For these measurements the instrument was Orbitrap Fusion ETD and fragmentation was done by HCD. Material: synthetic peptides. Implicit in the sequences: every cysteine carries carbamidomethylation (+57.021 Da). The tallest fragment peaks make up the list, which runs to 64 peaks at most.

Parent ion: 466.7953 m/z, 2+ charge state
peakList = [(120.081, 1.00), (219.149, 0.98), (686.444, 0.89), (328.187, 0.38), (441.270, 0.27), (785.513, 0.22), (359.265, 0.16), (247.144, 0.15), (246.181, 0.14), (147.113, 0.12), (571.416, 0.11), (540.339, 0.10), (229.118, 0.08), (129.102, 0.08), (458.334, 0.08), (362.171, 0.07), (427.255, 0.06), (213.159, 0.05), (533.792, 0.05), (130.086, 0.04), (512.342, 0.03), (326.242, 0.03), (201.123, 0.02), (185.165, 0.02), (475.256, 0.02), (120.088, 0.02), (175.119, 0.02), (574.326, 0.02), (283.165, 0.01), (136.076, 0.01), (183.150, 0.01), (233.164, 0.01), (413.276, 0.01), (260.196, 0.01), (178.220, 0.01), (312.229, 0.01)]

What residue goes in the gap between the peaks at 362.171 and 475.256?
The separation is 113.085, consistent with leucine or isoleucine (L/I) at residue mass 113.084.

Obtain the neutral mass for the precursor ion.
Result 931.576 Da; calc: (m/z − 1.00728) × 2.

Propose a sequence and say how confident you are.
FVDLVLVK (99%)

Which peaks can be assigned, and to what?
147.113 -> y1+ +K | 246.181 -> y2+ +V | 359.265 -> y3+ +L | 458.334 -> y4+ +V | 571.416 -> y5+ +L | 686.444 -> y6+ +D | 785.513 -> y7+ +V | 247.144 -> b2+ +FV | 362.171 -> b3+ +D | 475.256 -> b4+ +L | 574.326 -> b5+ +V | 129.102 -> y1-H2O+ | 130.086 -> y1-NH3+ | 219.149 -> a2+ | 185.165 -> internal LV-CO | 201.123 -> internal DL-CO | 213.159 -> internal LV | 229.118 -> internal DL | 312.229 -> internal VLV | 326.242 -> internal LVL | 328.187 -> internal VDL | 427.255 -> internal VDLV | 441.270 -> internal DLVL | 120.081 -> F immonium

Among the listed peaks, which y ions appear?
y1, y2, y3, y4, y5, y6 and y7.

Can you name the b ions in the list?
b2, b3, b4 and b5.

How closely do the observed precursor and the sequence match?
Calculated m/z: 466.7944; error: +1.9 ppm.

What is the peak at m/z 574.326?
That's b5+ at m/z 574.326, in other words the first 5 residues (FVDLV), charge 1+.